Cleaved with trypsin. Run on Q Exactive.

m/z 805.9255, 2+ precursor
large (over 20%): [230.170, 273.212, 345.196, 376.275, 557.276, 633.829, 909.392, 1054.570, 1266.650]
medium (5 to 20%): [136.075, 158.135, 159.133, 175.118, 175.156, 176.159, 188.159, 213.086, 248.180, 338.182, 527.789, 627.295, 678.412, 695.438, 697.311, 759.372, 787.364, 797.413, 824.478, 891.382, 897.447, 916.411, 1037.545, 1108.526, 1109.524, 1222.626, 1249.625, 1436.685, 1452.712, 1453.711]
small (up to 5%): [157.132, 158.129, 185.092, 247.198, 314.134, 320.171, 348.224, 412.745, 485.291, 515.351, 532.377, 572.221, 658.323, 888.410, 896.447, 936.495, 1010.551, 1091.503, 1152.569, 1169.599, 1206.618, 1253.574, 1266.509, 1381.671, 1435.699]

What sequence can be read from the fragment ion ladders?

The 2+ precursor ion, m/z 805.9255, has neutral mass 1609.836 Da.

y series read C-terminus first; origin at water plus a proton (19.018):
y1 376.275: +357.257 = K(+229.16)
y2 532.377: +156.102 = R
y3 695.438: +163.061 = Y
y4 824.478: +129.040 = E
y6 1054.570: +230.092 = a gap that may be E + T, or M + V (this step gives no order)
y7 1169.599: +115.029 = D
y8 1266.650: +97.051 = P
What remains between the final y ion and the whole peptide (MH+)? 344.19 = D with the terminal +229.16

b ladder, read from the N-terminal end, beginning with a proton (1.007):
b1 345.196: +344.189 = D with the terminal +229.16
b3 557.276: +212.080 = a gap that may be D + P (this step gives no order)
b4 658.323: +101.047 = T
b5 787.364: +129.041 = E
b6 916.411: +129.047 = E
Last b ion to whole peptide (MH+, less water): 676.42 = an open gap

The sequence assigned to this spectrum is [TMT6plex]-DPDTEEYRK[TMT6plex], and its computed mass is 1609.835 Da.

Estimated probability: 0.99
Labelled peaks: 345.196 is b1 | 230.170 is whole tag | 1266.650 is y8 | 376.275 is y1 | 633.829 is y8++ | 1054.570 is y6 | 557.276 is b3 | 527.789 is y6++ | 695.438 is y3 | 1249.625 is y8-NH3 | 678.412 is y3-NH3 | 797.413 is p-NH3++ | 916.411 is b6 | 824.478 is y4 | 787.364 is b5 | 1037.545 is y6-NH3 | 213.086 is internal PD | 136.075 is immonium Y | 759.372 is a5 | 185.092 is internal PD-CO | 314.134 is internal PDT | 658.323 is b4 | 936.495 is y5-NH3 | 515.351 is y2-NH3 | 1152.569 is y7-NH3 | 532.377 is y2 | 572.221 is internal PDTEE | 888.410 is a6 | 320.171 is internal YR | 412.745 is y4++ | 1169.599 is y7